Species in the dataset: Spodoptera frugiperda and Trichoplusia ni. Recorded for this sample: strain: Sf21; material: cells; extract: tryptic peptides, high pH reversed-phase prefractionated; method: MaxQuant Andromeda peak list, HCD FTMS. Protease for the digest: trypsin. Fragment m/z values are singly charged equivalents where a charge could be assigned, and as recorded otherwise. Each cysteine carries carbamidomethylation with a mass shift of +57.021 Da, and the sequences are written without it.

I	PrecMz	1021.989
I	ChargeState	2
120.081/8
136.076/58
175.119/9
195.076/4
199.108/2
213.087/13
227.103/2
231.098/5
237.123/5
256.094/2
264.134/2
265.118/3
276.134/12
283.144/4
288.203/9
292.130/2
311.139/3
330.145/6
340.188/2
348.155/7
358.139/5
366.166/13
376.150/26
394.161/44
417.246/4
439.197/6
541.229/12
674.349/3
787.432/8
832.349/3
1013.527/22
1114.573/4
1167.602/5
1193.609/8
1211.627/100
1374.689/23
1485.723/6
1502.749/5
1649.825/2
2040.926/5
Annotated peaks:
ion	m/z
y1 +R	175.119
y2 +L	288.203
y3 +E	417.246
y5 +QE	674.349
y6 +L	787.432
y8 +PE	1013.527
y9 +T	1114.573
y10 +P	1211.627
y11 +Y	1374.689
y12 +Q	1502.749
y13 +F	1649.825
b2 +[Acetyl]-ST	231.098
b3 +Y	394.161
b4 +F	541.229
b6 +QY	832.349
y10-H2O	1193.609
y12-NH3	1485.723
b2-H2O	213.087
b3-H2O	376.150
a3	366.166
int(PT)	199.108
int(PE)	227.103
int(TY-CO)	237.123
int(QY-CO)	264.134
int(TY)	265.118
int(FQ)	276.134
int(YF-CO)	283.144
int(QY)	292.130
int(YF)	311.139
int(PEL)	340.188
int(YFQ)	439.197
Imm-F	120.081
Imm-Y	136.076
Sequence: [Acetyl]-STYFQYPTPELQEELR (prob. 0.99)
Molecular formula: C93H135N21O31; Calculated monoisotopic mass: 2041.9633 Da